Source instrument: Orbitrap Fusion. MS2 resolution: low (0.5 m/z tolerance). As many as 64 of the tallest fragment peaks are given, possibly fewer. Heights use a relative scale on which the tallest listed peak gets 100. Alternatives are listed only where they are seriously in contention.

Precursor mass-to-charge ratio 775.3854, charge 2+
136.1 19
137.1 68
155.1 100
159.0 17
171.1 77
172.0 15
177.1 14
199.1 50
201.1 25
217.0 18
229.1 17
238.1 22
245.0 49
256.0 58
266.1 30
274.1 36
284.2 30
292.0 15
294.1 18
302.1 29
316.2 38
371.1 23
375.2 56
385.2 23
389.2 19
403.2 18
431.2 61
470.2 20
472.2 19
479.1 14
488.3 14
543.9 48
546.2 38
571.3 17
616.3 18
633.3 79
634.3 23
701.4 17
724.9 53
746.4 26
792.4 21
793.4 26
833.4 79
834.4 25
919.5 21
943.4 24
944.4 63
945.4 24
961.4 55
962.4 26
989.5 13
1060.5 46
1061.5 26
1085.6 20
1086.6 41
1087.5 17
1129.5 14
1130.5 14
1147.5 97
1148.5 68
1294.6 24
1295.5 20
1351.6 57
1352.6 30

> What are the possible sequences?
TPGFSVQSISDFEK[Label:13C(6)15N(2)] - near certain

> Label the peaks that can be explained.
137.1 y1-H2O, 155.1 y1, 171.1 a2, 199.1 b2, 238.1 b3-H2O, 256.0 b3, 266.1 y2-H2O, 284.2 y2, 375.2 a4, 385.2 b4-H2O, 403.2 b4, 431.2 y3, 472.2 b5-H2O or y8-H2O^2, 546.2 y4, 571.3 b6-H2O, 616.3 y5-NH3, 633.3 y5, 634.3 y5 13C, 724.9 y13^2, 746.4 y6, 833.4 y7, 834.4 y7 13C, 943.4 y8-H2O, 961.4 y8, 962.4 y8 13C, 1060.5 y9, 1061.5 y9 13C, 1129.5 y10-H2O, 1130.5 y10-NH3, 1147.5 y10, 1148.5 y10 13C, 1294.6 y11, 1295.5 y11 13C, 1351.6 y12, 1352.6 y12 13C

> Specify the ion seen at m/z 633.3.
The signal at m/z 633.3 corresponds to y5, namely the last 5 residues (SDFEK), charge 1+.